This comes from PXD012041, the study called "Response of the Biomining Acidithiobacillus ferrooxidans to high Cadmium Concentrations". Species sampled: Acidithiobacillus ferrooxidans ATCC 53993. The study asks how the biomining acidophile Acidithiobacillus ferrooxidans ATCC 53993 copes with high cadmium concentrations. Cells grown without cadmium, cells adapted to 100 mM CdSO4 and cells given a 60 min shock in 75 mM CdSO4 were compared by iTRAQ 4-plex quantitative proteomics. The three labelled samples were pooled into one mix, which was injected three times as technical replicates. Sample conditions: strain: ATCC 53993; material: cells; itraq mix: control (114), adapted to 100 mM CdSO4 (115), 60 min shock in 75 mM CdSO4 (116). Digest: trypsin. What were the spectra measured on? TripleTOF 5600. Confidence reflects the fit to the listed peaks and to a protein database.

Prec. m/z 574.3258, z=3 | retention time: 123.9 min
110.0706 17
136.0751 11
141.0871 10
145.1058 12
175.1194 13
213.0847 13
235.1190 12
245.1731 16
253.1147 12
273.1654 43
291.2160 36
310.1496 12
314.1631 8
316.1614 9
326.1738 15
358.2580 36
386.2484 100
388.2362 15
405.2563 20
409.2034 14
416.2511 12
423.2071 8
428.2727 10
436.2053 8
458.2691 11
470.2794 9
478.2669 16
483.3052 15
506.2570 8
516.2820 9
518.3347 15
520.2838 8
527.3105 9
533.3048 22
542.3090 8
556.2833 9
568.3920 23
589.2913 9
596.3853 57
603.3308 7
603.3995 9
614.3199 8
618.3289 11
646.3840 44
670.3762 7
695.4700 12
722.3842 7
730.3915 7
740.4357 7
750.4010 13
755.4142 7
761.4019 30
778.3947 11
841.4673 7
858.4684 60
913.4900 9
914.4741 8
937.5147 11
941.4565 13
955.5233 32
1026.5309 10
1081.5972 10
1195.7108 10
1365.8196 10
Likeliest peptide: (itraq4)-GALPLVAPPDLTVTGR (probable, 90%)
Monoisotopic mass: 1720.0005 Da; Intensity explained: 54%; Bonds covered: 11 of 15; Source protein: Ppx/GppA family phosphatase (DN052_01190, A0A2W1K4F5); Order not fixed by the main ion series: G1-A2, T12-G15
Fragment assignments: y1 at 175.1194; a2 at 245.1731; b2 at 273.1654; y3-NH3 at 316.1614; PDL internal at 326.1738; a3 at 358.2580; b3 at 386.2484; y9++ at 478.2669; b4 at 483.3052; y5-NH3 at 516.2820; y5 at 533.3048; a5 at 568.3920; b5 at 596.3853; y6 at 646.3840; b6 at 695.4700; y7 at 761.4019; y8 at 858.4684; y9-H2O at 937.5147; y9 at 955.5233